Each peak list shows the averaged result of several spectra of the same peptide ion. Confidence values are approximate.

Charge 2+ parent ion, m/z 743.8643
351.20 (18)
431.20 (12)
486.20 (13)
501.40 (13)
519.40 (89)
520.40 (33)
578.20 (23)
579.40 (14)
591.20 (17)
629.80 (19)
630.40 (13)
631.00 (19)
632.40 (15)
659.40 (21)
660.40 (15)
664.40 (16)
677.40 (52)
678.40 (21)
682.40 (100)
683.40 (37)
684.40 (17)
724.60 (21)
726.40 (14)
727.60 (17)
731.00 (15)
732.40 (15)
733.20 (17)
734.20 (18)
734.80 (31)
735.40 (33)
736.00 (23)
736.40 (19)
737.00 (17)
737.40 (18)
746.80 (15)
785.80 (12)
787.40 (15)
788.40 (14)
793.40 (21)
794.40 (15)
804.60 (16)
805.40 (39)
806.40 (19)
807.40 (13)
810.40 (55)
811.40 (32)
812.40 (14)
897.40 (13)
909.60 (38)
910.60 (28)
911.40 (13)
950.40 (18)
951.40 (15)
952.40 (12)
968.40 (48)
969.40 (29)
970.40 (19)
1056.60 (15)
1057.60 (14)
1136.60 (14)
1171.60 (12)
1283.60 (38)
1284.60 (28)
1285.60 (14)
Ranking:
#1 DLSDFVQYPAFGK (confident)
Mods: none
Explained intensity: 62%
Order taken from the database: D1-L2, P9-A10, G12-K13
Ions assigned: y3 at 351.20; b4 at 431.20; y5-H2O at 501.40; y5 at 519.40; y5 M+1 at 520.40; b5 at 578.20; y11++ at 629.80; b6-H2O at 659.40; b6 at 677.40; b6 M+1 at 678.40; y6 at 682.40; y6 M+1 at 683.40; precursor-H2O++ at 734.80; b7-H2O at 787.40; y7-NH3 at 793.40; b7 at 805.40; b7 M+1 at 806.40; y7 at 810.40; y7 M+1 at 811.40; y8 at 909.60; y8 M+1 at 910.60; b8-H2O at 950.40; b8 at 968.40; b8 M+1 at 969.40; y9 at 1056.60; b10 at 1136.60; y10 at 1171.60; b11 at 1283.60; b11 M+1 at 1284.60

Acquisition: Source organism: Danio rerio. MS/MS fragmentation: CID. Fragment m/z values are accurate only to about 0.5.